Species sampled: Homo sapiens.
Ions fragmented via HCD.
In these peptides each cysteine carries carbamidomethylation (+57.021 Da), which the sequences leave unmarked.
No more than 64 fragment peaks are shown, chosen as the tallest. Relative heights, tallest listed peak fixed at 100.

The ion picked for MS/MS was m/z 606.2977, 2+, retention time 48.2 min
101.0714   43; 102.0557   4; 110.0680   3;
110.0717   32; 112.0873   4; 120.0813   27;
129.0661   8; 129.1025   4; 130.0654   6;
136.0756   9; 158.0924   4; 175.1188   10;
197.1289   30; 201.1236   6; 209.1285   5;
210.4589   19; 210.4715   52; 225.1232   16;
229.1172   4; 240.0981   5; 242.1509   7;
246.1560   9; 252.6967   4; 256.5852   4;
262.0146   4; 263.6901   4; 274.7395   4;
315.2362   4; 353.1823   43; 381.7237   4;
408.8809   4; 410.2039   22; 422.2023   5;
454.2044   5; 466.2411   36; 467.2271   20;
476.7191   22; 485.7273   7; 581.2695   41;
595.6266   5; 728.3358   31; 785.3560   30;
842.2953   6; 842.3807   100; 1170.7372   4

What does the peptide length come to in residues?
11 residues.

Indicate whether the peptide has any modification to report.
No, nothing to report.

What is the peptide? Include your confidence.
{"QLQGGFDGYAR": 0.99}

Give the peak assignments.
- 101.0714: a1
- 112.0873: imm(R-NH3)
- 120.0813: imm(F)
- 136.0756: imm(Y)
- 158.0924: y1-NH3
- 175.1188: y1
- 225.1232: b2-NH3
- 242.1509: b2
- 246.1560: y2
- 353.1823: b3-NH3
- 410.2039: b4-NH3
- 466.2411: y4
- 467.2271: b5-NH3
- 476.7191: y9-H2O 2+
- 485.7273: y9 2+
- 581.2695: y5
- 728.3358: y6
- 785.3560: y7
- 842.3807: y8

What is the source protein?
Transcription factor Maf (MAF, O75444), residues 123 to 133.

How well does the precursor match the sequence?
Against the calculated m/z of 606.2938, the error is +6.4 ppm.

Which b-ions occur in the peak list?
b2.